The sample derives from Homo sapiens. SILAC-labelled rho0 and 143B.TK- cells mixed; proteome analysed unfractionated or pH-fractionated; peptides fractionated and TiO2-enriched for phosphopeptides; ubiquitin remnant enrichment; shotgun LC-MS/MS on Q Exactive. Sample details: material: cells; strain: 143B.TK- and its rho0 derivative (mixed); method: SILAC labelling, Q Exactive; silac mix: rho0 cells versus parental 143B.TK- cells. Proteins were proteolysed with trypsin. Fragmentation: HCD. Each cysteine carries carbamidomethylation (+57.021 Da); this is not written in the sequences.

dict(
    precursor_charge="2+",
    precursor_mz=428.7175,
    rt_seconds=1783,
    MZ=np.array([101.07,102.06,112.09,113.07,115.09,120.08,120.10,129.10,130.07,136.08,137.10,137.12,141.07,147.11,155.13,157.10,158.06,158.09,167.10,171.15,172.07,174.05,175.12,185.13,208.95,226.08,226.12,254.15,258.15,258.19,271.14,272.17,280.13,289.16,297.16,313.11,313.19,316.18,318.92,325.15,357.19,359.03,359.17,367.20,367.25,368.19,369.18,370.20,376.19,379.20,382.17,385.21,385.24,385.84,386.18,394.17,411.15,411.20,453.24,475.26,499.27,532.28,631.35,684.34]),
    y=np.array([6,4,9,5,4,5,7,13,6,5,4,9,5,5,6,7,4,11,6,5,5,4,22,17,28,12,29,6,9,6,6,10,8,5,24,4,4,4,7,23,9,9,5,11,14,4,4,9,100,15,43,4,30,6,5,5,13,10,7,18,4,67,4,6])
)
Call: (-17.03)-QNVGVSNR 99%
Elemental formula: C34H57N13O13 | Mass error: +0.7 ppm | Matched intensity: 50% | Cleavages seen: 6 of 7 | Taxon: Homo sapiens | Precursor neutral mass: 855.420 Da
Labelled peaks: 101.07 Q immonium; 112.09 R-NH3 immonium; 129.10 VG-CO internal; 157.10 VG internal; 158.09 y1-NH3; 175.12 y1; 226.08 b2; 271.14 NVG internal; 289.16 y2; 297.16 a3; 316.18 y6²⁺; 325.15 b3; 359.17 y3-NH3; 376.19 y3; 382.17 b4; 475.26 y4; 532.28 y5; 631.35 y6